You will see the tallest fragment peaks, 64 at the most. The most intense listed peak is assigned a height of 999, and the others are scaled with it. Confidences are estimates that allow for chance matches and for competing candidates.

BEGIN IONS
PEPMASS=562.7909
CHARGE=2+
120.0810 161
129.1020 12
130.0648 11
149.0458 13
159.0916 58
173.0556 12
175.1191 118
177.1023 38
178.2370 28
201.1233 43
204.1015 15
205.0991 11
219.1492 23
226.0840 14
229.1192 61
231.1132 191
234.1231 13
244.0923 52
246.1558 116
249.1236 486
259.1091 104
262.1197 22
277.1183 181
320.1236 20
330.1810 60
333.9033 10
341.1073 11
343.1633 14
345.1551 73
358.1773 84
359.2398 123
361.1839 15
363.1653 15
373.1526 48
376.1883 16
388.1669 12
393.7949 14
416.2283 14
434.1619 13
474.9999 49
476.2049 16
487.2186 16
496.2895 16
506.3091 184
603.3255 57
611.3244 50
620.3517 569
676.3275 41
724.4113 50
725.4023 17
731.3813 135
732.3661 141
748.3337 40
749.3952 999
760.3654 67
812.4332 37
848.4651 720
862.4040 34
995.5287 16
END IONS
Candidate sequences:
#1 EFVENFLAR	0.99
Error: +0.9 ppm; Intensity explained: 81%; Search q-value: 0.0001; Measured neutral mass: 1123.567 Da
Peak assignments: 120.0810 = immonium F, 175.1191 = y1+, 201.1233 = VE-CO internal, 226.0840 = EN-H2O internal, 229.1192 = VE internal, 234.1231 = NF-CO internal, 244.0923 = EN internal, 246.1558 = y2+, 249.1236 = a2+, 259.1091 = b2-H2O+, 262.1197 = NF internal, 277.1183 = b2+, 343.1633 = VEN internal, 358.1773 = b3-H2O+, 359.2398 = y3+, 376.1883 = b3+, 487.2186 = b4-H2O+, 506.3091 = y4+, 603.3255 = y5-NH3+, 620.3517 = y5+, 731.3813 = y6-H2O+, 732.3661 = y6-NH3+, 748.3337 = b6-H2O+, 749.3952 = y6+, 848.4651 = y7+, 862.4040 = b7-NH3+, 995.5287 = y8+

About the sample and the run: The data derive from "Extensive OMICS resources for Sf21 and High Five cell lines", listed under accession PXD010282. Organisms in this study: Spodoptera frugiperda and Trichoplusia ni. Experimental condition: strain: High Five; material: cells; extract: tryptic peptides, high pH reversed-phase prefractionated; method: MaxQuant Andromeda peak list, HCD FTMS. Protease used: trypsin. Peaks come from MaxQuant's processed lists, in which most multiply charged fragments are given as 1+.